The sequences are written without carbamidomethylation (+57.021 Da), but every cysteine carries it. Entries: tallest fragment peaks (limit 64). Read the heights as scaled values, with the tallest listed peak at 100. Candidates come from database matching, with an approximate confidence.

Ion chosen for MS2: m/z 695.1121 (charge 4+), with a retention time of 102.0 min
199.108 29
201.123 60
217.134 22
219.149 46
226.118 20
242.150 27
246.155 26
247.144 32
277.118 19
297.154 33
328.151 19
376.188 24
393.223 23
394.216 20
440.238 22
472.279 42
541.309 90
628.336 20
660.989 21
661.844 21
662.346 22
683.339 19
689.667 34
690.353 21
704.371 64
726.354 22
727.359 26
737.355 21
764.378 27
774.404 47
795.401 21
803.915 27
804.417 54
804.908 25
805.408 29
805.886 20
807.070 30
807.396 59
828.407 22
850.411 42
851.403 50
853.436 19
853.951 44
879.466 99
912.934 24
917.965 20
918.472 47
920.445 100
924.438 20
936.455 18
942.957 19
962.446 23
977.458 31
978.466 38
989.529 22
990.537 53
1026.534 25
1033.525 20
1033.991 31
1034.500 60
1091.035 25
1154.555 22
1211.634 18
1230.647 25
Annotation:
m/z 217.134: a2
m/z 277.118: y4-NH3++
m/z 440.238: y7++
m/z 661.844: y11++
m/z 662.346: y11++ isotope
m/z 683.339: y5
m/z 774.404: y14++
m/z 879.466: y7
m/z 1026.534: y8
m/z 1230.647: b11
ID: FPPEEHPVLALPGAPAQFPVLEEHR
How sure: tentative

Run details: Species: Cricetulus griseus. Experimental condition: strain: CHO-K1 (monoclonal antibody producing); material: cells; medium: SFM-II; treatment: temperature shift to 31 °C. The peptides result from digestion with trypsin. Data were collected with HCD fragmentation on Orbitrap Eclipse.